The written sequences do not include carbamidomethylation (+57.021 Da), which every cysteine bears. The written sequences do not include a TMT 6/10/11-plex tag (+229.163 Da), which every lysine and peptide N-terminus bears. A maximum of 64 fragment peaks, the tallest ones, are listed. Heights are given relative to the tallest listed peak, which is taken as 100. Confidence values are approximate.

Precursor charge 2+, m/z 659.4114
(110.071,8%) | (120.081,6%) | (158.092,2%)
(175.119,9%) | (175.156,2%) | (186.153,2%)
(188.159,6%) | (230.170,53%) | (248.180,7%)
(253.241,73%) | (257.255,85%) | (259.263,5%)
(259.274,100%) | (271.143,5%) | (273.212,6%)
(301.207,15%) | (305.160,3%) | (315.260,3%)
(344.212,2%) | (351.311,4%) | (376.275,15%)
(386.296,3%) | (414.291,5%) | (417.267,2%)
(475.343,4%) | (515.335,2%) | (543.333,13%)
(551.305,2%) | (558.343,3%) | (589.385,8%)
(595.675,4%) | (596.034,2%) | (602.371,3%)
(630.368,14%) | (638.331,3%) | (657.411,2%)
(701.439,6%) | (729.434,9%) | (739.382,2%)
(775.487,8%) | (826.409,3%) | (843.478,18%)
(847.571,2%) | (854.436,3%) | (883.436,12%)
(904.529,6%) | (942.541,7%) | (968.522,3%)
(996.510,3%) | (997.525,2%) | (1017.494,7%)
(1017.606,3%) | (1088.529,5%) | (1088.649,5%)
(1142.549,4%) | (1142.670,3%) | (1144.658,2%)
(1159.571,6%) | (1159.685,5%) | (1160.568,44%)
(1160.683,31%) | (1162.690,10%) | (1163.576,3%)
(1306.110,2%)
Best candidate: ALESVNVK
Chance of being right: 0.99
Modifications: only the fixed ones; Theoretical neutral mass: 1316.8069 Da; Mass error: +1.0 ppm; Backbone bonds with an ion: 7 of 7
Peak identities: intact tag 230.170, a1 273.212, b1 301.207, y1 376.275, a2 386.296, b2 414.291, y2 475.343, a3 515.335, b3 543.333, y3 589.385, a4 602.371, b4 630.368, a5 701.439, b5 729.434, y5 775.487, b6 843.478, y6 904.529, b7 942.541, y7 1017.606
Another precursor seems to contribute: AYSSTSGIFR (2+), giving y1 175.119, b3 551.305, b4 638.331, b5 739.382, b6 826.409, y8 854.436, b7 883.436, y9 1017.494

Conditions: The sample originates from Mytilus galloprovincialis. Experimental condition: run type: fraction series; material: gills; mixed conditions: control, solvent control (acetone) and TDCPP 10 µg/L at 7 and 28 days; extract: high pH reversed-phase peptide fraction; fraction: fraction 6. Proteolytic enzyme: trypsin. The mass spectrometer used for acquisition was LTQ Orbitrap Elite.